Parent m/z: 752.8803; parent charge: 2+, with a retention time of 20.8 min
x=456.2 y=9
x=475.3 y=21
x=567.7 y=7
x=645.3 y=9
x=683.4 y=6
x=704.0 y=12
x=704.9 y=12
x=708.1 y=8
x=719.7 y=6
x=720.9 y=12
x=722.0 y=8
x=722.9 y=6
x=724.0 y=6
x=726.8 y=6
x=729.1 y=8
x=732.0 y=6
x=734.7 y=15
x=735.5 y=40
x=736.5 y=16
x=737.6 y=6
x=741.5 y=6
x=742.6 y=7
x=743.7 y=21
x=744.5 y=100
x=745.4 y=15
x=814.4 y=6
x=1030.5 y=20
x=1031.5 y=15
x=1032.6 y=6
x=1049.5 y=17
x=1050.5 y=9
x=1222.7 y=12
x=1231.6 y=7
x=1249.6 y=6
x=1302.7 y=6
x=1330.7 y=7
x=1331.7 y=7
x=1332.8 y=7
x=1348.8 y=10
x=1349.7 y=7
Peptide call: RVAEQVMSESGGVR (prob. 99%)
Mods: none
Elemental formula: C60H105N21O22S
Intensity explained: 27%
Cleavages seen: 6 of 13
Species: Chlamydomonas reinhardtii
Residues the ladder does not order: A3-E4, Q5-V6, S8-E9, S10-R14
Peak annotations:
| m/z | ion |
|---|---|
| 456.2 | b(4) |
| 475.3 | y(5) |
| 683.4 | b(6) |
| 743.7 | precursor-H2O++ |
| 814.4 | b(7) |
| 1030.5 | b(9) |
| 1049.5 | y(10) |
| 1050.5 | y(10) isotope |
| 1249.6 | y(12) |
| 1302.7 | a(13) |
| 1348.8 | y(13) |
| 1349.7 | y(13) isotope |

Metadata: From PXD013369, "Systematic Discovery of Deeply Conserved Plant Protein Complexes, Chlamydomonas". The sample originates from Chlamydomonas reinhardtii. Conditions of this sample: run type: fraction series; material: whole cells; fraction: 50. Digestion was done with trypsin. These are CID spectra. Fragments were measured at unit resolution, so match them within 0.5 m/z.